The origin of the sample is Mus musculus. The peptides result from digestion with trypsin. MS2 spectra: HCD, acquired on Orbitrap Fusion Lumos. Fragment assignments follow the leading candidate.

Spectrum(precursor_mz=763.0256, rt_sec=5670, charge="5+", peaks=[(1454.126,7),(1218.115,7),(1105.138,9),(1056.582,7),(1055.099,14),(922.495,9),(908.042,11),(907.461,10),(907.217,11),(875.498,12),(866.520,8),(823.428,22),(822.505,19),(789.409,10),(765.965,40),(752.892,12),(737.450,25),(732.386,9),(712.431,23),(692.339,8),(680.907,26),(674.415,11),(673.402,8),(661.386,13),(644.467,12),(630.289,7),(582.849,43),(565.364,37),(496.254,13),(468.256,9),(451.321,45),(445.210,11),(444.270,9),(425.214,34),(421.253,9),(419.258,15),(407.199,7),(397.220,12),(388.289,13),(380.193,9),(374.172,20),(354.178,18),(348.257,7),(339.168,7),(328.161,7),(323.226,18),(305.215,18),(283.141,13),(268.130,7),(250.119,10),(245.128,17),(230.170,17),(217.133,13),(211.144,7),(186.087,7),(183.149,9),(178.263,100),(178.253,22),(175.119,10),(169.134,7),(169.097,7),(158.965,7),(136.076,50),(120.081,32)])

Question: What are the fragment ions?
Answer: immonium Y (136.076); y1 (451.321); b5 2+ (582.849); b9 2+ (765.965); y2 (565.364); immonium F (120.081); b7 2+ (680.907); b8 2+ (737.450); y3 (712.431); internal PFE (374.172); b10 2+ (822.505); whole tag (305.215); b1 (419.258); b14 2+ (1055.099); y4 (875.498); y10 2+ (752.892); internal PFEA (445.210); b4 (732.386); internal PFEAGQ (630.289)

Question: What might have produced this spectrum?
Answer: (+304.21)-NPTDK(+304.21)PVIGISTYNVVPFEAGQYFNK(+304.21)
Match probability: 0.99

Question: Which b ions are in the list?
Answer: b1, b4, b5, b7, b8, b9, b10 and b14.

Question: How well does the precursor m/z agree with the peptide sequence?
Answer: The error is +2.7 ppm relative to the theoretical m/z of 763.0236.